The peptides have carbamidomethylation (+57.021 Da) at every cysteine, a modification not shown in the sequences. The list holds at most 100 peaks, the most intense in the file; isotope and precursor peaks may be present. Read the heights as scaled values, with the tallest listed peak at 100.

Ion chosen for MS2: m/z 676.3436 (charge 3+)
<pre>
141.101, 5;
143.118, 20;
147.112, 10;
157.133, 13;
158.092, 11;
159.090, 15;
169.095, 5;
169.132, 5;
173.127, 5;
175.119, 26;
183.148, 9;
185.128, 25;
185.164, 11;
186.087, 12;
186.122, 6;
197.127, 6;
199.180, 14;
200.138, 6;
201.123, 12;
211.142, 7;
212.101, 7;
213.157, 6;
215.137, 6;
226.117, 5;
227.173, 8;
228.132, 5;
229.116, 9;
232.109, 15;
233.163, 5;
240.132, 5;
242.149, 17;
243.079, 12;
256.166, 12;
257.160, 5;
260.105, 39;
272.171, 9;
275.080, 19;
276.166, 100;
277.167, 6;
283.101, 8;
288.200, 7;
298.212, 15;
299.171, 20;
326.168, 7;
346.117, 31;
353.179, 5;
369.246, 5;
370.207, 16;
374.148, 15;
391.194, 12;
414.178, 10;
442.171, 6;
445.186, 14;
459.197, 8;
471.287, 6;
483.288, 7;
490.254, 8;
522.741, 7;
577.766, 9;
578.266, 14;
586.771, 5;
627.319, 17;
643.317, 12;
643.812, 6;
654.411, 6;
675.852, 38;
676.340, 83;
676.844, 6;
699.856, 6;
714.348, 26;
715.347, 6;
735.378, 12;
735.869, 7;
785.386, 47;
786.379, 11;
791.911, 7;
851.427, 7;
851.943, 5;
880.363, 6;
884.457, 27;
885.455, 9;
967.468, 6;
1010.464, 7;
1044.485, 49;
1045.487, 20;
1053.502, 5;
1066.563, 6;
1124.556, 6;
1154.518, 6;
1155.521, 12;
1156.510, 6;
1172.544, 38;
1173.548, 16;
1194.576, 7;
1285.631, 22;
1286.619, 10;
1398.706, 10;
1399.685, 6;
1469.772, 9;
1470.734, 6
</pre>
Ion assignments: 175.119 y(1) +R, 276.166 y(2) +T, 391.194 y(3) +D, 490.254 y(4) +V, 627.319 y(5) +H, 714.348 y(6) +S, 785.386 y(7) +A, 884.457 y(8) +V, 1044.485 y(9) +C, 522.741 y(9)++, 1172.544 y(10) +Q, 586.771 y(10)++, 1285.631 y(11) +L, 643.317 y(11)++, 1398.706 y(12) +L, 699.856 y(12)++, 735.378 y(13)++ +A, 791.911 y(14)++ +L, 260.105 b(2) +VC, 374.148 b(3) +N, 445.186 b(4) +A, 158.092 y(1)-NH3, 1155.521 y(10)-NH3, 577.766 y(10)-H2O++, 578.266 y(10)-NH3++, 232.109 a(2), 676.340 precursor+++, 157.133 int(AL-CO), 185.128 int(AL), 186.087 int(NA), 199.180 int(LL-CO), 227.173 int(LL), 242.149 int(LQ), 256.166 int(ALA), 275.080 int(CN), 298.212 int(LAL), 299.171 int(NAL), 346.117 int(CNA), 369.246 int(ALAL), 370.207 int(NALA), 277.167 y(2) 13C, 715.347 y(6) 13C, 885.455 y(8) 13C, 1045.487 y(9) 13C, 1173.548 y(10) 13C
Assignment: VCNALALLQCVASHVDTR [confident]
Modified residues: only the fixed ones
Explained intensity: 68%
Protein's organism: Phaeodactylum tricornutum
Stretches of unproven order: V1-C2

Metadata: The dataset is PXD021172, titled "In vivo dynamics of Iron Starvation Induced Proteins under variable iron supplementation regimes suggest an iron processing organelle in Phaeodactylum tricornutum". The sample is from Phaeodactylum tricornutum. Experimental condition: material: cells. Digestion of the proteins employed trypsin. Measured on Q Exactive Plus.